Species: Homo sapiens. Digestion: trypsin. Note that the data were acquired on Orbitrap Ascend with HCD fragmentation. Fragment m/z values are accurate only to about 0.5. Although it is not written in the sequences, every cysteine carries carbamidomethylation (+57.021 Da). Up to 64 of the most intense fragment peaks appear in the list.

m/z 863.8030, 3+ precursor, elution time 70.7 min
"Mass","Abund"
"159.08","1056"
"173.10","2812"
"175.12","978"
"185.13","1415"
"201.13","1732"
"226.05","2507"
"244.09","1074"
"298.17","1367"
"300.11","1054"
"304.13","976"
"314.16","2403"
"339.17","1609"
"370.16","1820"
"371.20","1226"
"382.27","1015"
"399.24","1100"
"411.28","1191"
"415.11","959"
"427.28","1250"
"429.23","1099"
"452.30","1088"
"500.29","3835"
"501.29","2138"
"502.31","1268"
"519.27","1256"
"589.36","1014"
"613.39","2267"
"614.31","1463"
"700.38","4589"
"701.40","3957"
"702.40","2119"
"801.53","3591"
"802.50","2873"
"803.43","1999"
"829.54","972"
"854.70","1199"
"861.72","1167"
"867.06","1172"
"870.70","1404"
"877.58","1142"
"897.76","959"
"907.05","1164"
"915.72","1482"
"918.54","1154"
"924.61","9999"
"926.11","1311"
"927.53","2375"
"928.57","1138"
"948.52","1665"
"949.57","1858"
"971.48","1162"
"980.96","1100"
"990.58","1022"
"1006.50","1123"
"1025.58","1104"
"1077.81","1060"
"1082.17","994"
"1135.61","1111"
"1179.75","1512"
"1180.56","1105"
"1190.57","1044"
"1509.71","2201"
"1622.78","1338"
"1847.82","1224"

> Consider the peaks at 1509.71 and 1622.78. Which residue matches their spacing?
The separation is 113.07, consistent with leucine or isoleucine (L/I) at residue mass 113.08.

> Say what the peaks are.
159.08  imm(W)
173.10  a2
201.13  b2
314.16  b3
382.27  y3
399.24  a4
427.28  b4
500.29  a5
519.27  y4
867.06  y15-H2O 2+
924.61  y16 2+
949.57  y8
980.96  y17 2+
1082.17  y19 2+
1135.61  y9
1509.71  y13
1622.78  y14
1847.82  y16

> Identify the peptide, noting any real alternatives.
SLLLTTIPQIGSTEWSETLHNLK[+8.0142] (firm, 99%)

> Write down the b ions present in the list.
b2, b3 and b4.

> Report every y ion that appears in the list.
y3, y4, y8, y9, y13, y14, y16, y17 and y19.

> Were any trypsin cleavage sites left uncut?
Zero missed sites.

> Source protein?
S-methyl-5'-thioadenosine phosphorylase (MTAP, Q13126), residues 249 to 271.